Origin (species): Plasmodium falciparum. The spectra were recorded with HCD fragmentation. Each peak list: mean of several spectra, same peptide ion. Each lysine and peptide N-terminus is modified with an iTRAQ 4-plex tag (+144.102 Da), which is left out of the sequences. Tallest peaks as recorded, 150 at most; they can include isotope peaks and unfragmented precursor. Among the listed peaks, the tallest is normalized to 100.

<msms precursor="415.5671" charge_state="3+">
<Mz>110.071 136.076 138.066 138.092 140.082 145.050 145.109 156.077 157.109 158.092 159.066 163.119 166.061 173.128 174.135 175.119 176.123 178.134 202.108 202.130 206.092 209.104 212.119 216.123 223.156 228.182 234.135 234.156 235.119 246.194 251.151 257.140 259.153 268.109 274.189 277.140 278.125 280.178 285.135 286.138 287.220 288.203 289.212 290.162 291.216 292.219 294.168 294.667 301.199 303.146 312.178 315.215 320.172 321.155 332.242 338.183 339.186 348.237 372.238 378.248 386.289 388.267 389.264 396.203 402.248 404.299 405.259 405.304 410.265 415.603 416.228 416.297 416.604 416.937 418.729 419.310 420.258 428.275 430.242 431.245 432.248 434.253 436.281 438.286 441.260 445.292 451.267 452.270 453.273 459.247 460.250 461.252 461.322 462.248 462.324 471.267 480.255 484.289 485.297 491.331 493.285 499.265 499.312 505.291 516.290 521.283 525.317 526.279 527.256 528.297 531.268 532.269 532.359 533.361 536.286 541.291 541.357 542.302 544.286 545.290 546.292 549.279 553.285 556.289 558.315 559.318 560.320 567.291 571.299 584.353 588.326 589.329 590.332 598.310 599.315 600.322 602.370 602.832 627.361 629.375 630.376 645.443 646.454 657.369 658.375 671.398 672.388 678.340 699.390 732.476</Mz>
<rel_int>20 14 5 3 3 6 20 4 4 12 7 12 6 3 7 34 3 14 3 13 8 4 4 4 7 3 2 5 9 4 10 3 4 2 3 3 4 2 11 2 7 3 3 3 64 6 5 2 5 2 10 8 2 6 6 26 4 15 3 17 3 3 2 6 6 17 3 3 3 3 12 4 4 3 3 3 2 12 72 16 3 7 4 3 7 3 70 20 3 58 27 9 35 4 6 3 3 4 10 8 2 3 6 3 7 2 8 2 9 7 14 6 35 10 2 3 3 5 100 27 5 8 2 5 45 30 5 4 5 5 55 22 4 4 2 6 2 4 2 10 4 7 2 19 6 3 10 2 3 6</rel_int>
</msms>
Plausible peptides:
- GIDNIHIYR	99%
Modifications: only the fixed ones | Molecular formula: C53[13C]3H89N16[15N]O15 | Calculated monoisotopic mass: 1243.6795 Da | Order taken from the database: none
Annotation: 110.071: imm(H), 136.076: imm(Y), 145.109: whole tag, 157.109: y1-H2O, 158.092: y1-NH3, 174.135: a1, 175.119: y1, 176.123: y1 iso1, 202.130: b1, 223.156: int(IH-CO), 251.151: int(IH), 287.220: a2, 315.215: b2, 320.172: y2-H2O, 321.155: y2-NH3, 338.183: y2, 339.186: y2 iso1, 402.248: a3, 430.242: b3, 431.245: b3 iso1, 432.248: b3 iso2, 451.267: y3, 452.270: y3 iso1, 453.273: y3 iso2, 516.290: a4, 526.279: b4-H2O, 527.256: b4-NH3, 544.286: b4, 545.290: b4 iso1, 546.292: b4 iso2, 571.299: y4-NH3, 588.326: y4, 589.329: y4 iso1, 590.332: y4 iso2, 629.375: a5, 630.376: a5 iso1, 657.369: b5, 658.375: b5 iso1